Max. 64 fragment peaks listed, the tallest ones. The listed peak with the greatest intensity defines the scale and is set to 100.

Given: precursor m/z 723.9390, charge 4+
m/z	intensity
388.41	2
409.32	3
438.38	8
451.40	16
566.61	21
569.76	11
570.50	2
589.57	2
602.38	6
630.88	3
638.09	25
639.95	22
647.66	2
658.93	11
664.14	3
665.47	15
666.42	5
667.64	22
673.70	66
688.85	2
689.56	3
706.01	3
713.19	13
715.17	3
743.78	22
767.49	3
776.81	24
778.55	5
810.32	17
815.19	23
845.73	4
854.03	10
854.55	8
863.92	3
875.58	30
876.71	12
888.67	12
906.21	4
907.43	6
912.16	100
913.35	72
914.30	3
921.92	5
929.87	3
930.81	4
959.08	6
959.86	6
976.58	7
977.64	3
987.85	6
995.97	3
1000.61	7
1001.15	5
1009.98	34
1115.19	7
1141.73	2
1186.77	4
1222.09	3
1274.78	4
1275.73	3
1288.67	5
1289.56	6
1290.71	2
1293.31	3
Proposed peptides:
1) [TMTpro]-LRNELQTDK[TMTpro]PITPLVDK[TMTpro] [0.99]
Monoisotopic mass: 2891.7266 Da; Backbone bonds with an ion: 9 of 16; Protein match: Damage-control phosphatase ARMT1 (Armt1, A6H630); Position in protein: 65-81; Organism: Mus musculus; Residues whose order the peaks leave open: L1-E4, L5-D8, P10-I11
Peak identities: 673.70 = b12+++, 1009.98 = b12++, 875.58 = y5, 638.09 = b8++, 776.81 = b15+++, 815.19 = b16+++, 743.78 = b14+++, 639.95 = b11+++, 810.32 = y9++, 451.40 = y1, 665.47 = y3, 876.71 = y5 isotope, 569.76 = b9+++, 854.03 = b9++, 438.38 = y5++, 976.58 = y6, 959.08 = b11++, 778.55 = y4, 666.42 = y3 isotope, 1274.78 = b8, 1186.77 = y8, 977.64 = y6 isotope, 409.32 = b4++, 1275.73 = b8 isotope, 1141.73 = b7-H2O

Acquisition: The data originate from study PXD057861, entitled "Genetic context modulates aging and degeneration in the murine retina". The biological material was derived from Mus musculus. The sample: material: retina; mixed conditions: nine mouse strains at 4, 12 and 18 months, both sexes, plus pooled carrier channel. The protease used was trypsin. How were the spectra acquired? On Orbitrap Eclipse, using CID. The fragment scans are low resolution (about ±0.5 m/z).